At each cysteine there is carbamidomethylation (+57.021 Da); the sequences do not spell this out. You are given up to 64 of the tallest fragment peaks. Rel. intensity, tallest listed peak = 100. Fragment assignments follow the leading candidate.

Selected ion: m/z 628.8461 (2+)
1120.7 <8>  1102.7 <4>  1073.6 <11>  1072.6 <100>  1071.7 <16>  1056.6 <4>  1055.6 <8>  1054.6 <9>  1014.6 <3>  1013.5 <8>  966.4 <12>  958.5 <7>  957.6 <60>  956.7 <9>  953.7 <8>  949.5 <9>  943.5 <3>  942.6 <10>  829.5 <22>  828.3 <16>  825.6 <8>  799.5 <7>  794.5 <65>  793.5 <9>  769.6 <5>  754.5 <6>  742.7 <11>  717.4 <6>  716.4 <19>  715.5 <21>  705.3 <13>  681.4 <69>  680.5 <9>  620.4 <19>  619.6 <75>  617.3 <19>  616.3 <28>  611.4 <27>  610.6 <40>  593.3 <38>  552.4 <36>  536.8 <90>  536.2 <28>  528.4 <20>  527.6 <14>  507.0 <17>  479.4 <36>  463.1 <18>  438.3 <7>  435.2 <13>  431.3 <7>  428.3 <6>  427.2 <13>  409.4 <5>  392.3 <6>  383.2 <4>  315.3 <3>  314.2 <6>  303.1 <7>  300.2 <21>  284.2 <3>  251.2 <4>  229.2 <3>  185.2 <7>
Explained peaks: [(438.3, "y3 +FK[Label:13C(6)15N(2)]K[Label:13C(6)15N(2)]"), (552.4, "y4 +N"), (681.4, "y5 +E"), (794.5, "y6 +L"), (957.6, "y7 +Y"), (479.4, "y7^2+"), (1072.6, "y8 +D"), (536.8, "y8^2+"), (593.3, "y9^2+ +L"), (185.2, "b2 +AL"), (300.2, "b3 +D"), (463.1, "b4 +Y"), (705.3, "b6 +LE"), (966.4, "b8 +NF"), (1102.7, "b9 +K[Label:13C(6)15N(2)]"), (1054.6, "y8-18"), (949.5, "b8-17"), (435.2, "a4"), (619.6, "precursor-18^2+"), (958.5, "y7 M+1"), (1073.6, "y8 M+1")]
First choice: ALDYLENFK[Label:13C(6)15N(2)]K[Label:13C(6)15N(2)] (prob. 99%)
PTMs: a heavy SILAC label on K9 and a heavy SILAC label on K10; Calculated mass: 1255.6783 Da; Error: -0.5 ppm; Source protein: Methylenetetrahydrofolate--tRNA-(uracil-5-)-methyltransferase TrmFO (trmFO, A6QGF1); Location: 424-433; Organism: Staphylococcus aureus; Neutral mass: 1255.678 Da

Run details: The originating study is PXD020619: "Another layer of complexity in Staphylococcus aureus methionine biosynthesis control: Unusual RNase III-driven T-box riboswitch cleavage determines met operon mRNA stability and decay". The biological material was derived from Staphylococcus aureus subsp. aureus str. Newman. Sample conditions: strain: Newman; material: cells; medium: chemically defined medium without methionine; treatment: methionine addition after methionine deprivation; dose: 10 mM methionine. Digestion protease: trypsin. MS2 resolution: low (0.5 m/z tolerance).